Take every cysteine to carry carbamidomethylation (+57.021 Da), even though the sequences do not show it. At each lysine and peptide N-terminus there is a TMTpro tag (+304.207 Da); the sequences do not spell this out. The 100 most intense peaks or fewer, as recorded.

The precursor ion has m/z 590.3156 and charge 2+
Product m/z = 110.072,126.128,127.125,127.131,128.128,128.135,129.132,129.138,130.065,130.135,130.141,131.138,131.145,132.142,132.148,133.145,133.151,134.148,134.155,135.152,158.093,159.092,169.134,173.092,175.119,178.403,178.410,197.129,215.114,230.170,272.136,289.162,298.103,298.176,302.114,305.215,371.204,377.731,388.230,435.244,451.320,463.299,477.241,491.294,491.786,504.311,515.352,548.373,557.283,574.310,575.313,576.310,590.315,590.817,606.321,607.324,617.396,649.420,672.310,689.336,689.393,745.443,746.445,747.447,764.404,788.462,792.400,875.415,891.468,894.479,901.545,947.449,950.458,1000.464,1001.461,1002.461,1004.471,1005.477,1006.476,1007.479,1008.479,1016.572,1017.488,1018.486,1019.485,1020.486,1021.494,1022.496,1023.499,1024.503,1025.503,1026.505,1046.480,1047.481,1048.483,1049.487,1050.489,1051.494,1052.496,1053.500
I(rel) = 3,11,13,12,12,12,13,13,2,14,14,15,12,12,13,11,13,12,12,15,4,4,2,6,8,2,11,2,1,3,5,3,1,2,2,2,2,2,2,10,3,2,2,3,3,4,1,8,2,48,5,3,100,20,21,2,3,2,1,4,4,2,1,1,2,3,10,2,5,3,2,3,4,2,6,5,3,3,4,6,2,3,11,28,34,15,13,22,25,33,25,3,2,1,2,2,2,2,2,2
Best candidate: WDWVGGR - firm
Elemental formula: C49[13C]7H79N13[15N]2O13 | Precursor mass error: +0.8 ppm | Matched intensity: 58% | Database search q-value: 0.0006 | From protein: Glucose-6-phosphate isomerase (GPI, P06744) | Taxon: Homo sapiens | Observed mass: 1178.617 Da | Termini: one end was not made by the enzyme | Stretches of unproven order: none
Fragment ions: tag reporter = 126.128, tag reporter = 127.125, tag reporter = 127.131, tag reporter = 128.128, tag reporter = 128.135, tag reporter = 129.132, tag reporter = 129.138, tag reporter = 130.135, tag reporter = 130.141, tag reporter = 131.138, tag reporter = 131.145, tag reporter = 132.142, tag reporter = 132.148, tag reporter = 133.145, tag reporter = 133.151, tag reporter = 134.148, tag reporter = 134.155, tag reporter = 135.152, y1-NH3 = 158.093, imm W = 159.092, y1 = 175.119, y2-NH3 = 215.114, y3-NH3 = 272.136, y3 = 289.162, whole tag = 305.215, y4-NH3 = 371.204, y4 = 388.230, a1 = 463.299, b1 = 491.294, y5-NH3 = 557.283, y5 = 574.310, y5 isotope = 575.313, precursor 2+ = 590.315, precursor 2+ isotope = 590.817, b2 = 606.321, b2 isotope = 607.324, y6-NH3 = 672.310, y6 = 689.336, a3 = 764.404, b3 = 792.400, b4 = 891.468

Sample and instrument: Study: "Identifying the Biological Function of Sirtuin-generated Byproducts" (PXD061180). Biological source: Homo sapiens. Sample conditions: strain: HCT116; material: cell lysate; extract: soluble fraction after 48-58 °C heat gradient; multiplexed treatments: water control, O-acetyl-ADP-ribose, ADP-ribose, nicotinamide, NAD, AMP (1 mM each). Protease for the digest: trypsin. The instrument in this experiment was Orbitrap Fusion Lumos; ions were fragmented by HCD.